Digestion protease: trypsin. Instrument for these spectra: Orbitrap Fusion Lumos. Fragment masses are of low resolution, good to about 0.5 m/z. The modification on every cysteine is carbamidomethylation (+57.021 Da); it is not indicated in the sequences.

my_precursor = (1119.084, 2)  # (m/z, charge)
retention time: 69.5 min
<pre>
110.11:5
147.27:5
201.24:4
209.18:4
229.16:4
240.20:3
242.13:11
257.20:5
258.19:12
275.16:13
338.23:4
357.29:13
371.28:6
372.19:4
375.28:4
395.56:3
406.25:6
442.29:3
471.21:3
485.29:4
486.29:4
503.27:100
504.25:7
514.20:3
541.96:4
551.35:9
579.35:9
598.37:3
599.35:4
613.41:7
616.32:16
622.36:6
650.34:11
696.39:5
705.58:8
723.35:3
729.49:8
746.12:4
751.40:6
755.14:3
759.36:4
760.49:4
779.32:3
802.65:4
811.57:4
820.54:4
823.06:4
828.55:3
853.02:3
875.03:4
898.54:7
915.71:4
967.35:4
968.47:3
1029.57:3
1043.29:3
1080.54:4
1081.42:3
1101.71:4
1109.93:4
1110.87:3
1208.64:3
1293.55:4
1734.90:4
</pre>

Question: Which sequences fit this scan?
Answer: LQEAHATSELQNSVLLPMQK (99%)

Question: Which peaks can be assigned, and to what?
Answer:
| m/z | ion |
|---|---|
| 147.27 | y1 |
| 275.16 | y2 |
| 406.25 | y3 |
| 503.27 | y4 |
| 616.32 | y5 |
| 729.49 | y6 |
| 828.55 | y7 |
| 1029.57 | y9 |
| 242.13 | b2 |
| 371.28 | b3 |
| 442.29 | b4 |
| 650.34 | b6 |
| 751.40 | b7 |
| 967.35 | b9 |
| 1080.54 | b10 |
| 1208.64 | b11 |
| 705.58 | b13^2 |
| 1734.90 | b16 |
| 257.20 | y2-18 |
| 258.19 | y2-17 |
| 485.29 | y4-18 |
| 486.29 | y4-17 |
| 598.37 | y5-18 |
| 599.35 | y5-17 |
| 820.54 | b8-18 |
| 551.35 | a5 |
| 622.36 | a6 |
| 723.35 | a7 |
| 579.35 | b5 or y10^2 |
| 110.11 | imm H |
| 504.25 | y4 13C |
| 968.47 | b9 13C |
| 1081.42 | b10 13C |

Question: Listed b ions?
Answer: b2, b3, b4, b6, b7, b9, b10, b11, b13 and b16.

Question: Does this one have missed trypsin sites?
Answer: Missed sites: 0.